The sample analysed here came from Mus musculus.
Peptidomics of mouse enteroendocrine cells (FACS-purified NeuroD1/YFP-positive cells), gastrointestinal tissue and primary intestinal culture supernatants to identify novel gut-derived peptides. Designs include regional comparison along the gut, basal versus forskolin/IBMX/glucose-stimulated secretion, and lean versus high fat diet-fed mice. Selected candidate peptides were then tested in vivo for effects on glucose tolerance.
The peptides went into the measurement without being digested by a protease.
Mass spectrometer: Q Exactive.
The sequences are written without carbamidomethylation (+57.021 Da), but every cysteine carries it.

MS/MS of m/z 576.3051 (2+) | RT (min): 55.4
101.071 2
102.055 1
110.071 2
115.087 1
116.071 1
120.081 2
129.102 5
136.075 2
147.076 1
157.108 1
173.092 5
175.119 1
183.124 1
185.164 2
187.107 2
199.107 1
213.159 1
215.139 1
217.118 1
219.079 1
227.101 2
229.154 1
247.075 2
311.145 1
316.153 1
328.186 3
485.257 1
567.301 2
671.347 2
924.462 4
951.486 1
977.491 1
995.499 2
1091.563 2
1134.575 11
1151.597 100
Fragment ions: 175.12 y1, 924.46 y10, 995.50 y11, 977.49 b11, 157.11 y1-H2O, 567.30 precursor-H2O^2+, 1151.60 precursor, 110.07 Imm-H
Best hit: RAPSIHGGSGGR, 90%
Chemical formula: C46H78N20O15 | Calculated monoisotopic mass: 1150.5956 Da | Mass error: +0.1 ppm | Matched intensity: 66% | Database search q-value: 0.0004 | Precursor neutral mass: 1150.596 Da | Order taken from the database: P3-G11